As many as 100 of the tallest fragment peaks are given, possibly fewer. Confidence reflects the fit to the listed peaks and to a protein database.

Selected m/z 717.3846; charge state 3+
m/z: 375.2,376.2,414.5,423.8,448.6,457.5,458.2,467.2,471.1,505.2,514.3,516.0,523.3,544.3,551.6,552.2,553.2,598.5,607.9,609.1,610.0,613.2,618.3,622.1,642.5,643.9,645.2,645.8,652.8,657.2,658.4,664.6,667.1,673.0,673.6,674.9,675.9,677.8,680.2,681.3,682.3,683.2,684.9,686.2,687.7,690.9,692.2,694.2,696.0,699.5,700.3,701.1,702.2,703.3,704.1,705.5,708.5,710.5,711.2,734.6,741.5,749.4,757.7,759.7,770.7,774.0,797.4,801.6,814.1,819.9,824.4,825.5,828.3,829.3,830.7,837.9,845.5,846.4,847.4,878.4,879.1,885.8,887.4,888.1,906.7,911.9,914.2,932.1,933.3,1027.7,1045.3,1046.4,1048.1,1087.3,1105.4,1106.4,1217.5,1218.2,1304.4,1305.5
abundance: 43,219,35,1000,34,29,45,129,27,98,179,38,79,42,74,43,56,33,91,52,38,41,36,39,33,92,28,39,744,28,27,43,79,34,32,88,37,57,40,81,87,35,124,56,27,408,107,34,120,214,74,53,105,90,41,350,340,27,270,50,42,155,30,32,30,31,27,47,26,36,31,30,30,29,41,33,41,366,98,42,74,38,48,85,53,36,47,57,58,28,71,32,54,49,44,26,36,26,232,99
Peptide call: (+229.16)-LTGQESSLGDSPPFEK(+229.16) - secure, 99%
Modifications: a TMT 6/10/11-plex tag on the N-terminus and a TMT 6/10/11-plex tag on K16
Formula: C89[13C]8H154N20[15N]2O32
Matched intensity: 42%
Source protein: Poly(ADP-ribose) glycohydrolase (Parg, O88622)
Protein positions: 276-291
Protein's organism: Mus musculus
Neutral mass: 2149.132 Da
Ions assigned:
376.2: y1
423.8: y5++
505.2: y2
514.3: b8-H2O++
643.9: b11-H2O++
652.8: b11++
692.2: b12-H2O++
711.2: precursor-H2O+++
749.4: y4
846.4: y5
847.4: y5 13C
888.1: b15++
1045.3: b8
1046.4: b8 13C
1217.5: b10
1304.4: b11

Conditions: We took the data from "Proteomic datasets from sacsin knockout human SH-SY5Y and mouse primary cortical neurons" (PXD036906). Derived from Mus musculus. The digestion used trypsin. Precursors were fragmented using CID. Fragment masses are of low resolution, good to about 0.5 m/z.